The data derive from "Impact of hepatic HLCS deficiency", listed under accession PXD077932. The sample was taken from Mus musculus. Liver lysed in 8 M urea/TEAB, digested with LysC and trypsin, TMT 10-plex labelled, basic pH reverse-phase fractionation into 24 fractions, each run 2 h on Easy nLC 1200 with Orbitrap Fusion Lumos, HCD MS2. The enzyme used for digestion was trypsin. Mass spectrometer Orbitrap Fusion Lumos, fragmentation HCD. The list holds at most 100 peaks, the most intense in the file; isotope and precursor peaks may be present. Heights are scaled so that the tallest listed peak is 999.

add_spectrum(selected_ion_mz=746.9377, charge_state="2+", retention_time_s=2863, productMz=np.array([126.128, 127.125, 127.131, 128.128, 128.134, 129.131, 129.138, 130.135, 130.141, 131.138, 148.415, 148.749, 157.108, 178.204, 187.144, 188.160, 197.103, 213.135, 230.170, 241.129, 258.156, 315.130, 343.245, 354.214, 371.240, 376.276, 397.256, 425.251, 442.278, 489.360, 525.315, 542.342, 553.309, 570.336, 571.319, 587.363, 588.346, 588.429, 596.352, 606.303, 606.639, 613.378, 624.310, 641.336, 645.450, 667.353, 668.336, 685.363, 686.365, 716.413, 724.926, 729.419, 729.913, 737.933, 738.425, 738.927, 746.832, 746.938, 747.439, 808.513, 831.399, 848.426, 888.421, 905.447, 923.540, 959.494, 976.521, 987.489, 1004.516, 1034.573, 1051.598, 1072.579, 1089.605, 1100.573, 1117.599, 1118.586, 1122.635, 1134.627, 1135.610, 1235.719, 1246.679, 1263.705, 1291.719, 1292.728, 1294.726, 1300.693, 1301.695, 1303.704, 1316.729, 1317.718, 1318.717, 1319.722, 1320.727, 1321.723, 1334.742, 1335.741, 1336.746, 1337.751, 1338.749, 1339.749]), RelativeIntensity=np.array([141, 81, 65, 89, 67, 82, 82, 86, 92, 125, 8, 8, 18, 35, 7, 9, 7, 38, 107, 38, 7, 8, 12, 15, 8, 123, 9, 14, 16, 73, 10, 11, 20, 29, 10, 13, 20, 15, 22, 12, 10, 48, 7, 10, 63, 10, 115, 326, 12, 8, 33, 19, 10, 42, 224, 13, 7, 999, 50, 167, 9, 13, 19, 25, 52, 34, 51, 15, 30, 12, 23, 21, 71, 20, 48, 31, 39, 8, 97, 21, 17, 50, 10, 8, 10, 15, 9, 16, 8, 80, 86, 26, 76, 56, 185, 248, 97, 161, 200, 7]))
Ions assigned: 746.938 [prec++]; 685.363 [b6]; 738.425 [prec-NH3++]; 808.513 [y5]; 126.128 [tag reporter]; 131.138 [tag reporter]; 376.276 [y1]; 668.336 [b6-NH3]; 230.170 [tag ion]; 130.141 [tag reporter]; 128.128 [tag reporter]; 130.135 [tag reporter]; 129.138 [tag reporter]; 129.131 [tag reporter]; 127.125 [tag reporter]; 489.360 [y2]; 1089.605 [a10]; 128.134 [tag reporter]; 127.131 [tag reporter]; 645.450 [y4]; 923.540 [y6]; 976.521 [a9]; 747.439 [prec++ isotope]; 1117.599 [b10]; 737.933 [prec-H2O++]; 1122.635 [y8]; 241.129 [b2-NH3]; 1004.516 [b9]; 570.336 [b5]; 905.447 [b8]; 1051.598 [y7]; 1235.719 [y9]; 553.309 [b5-NH3]; 1100.573 [b10-NH3]; 888.421 [b8-NH3]; 442.278 [b4]; 354.214 [b3-NH3]; 588.429 [y3]; 987.489 [b9-NH3]; 425.251 [b4-NH3]; 848.426 [b7]; 738.927 [prec-NH3++ isotope]; 343.245 [a3]; 686.365 [b6 isotope]; 1034.573 [y7-NH3]; 542.342 [a5]; 667.353 [b6-H2O]; 831.399 [b7-NH3]; 371.240 [b3]; 315.130 [int(AQD)]; 258.156 [b2]
Ranking:
1. RTIAQDYGVLK(tmt), probability 0.99
Formula: C64[13C]4H114N17[15N]O19
Intensity explained: 67%
Cleavages seen: 9 of 10
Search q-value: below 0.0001
From protein: Peroxiredoxin-1 (Prdx1, P35700)
Location: 110-120
Protein's organism: Mus musculus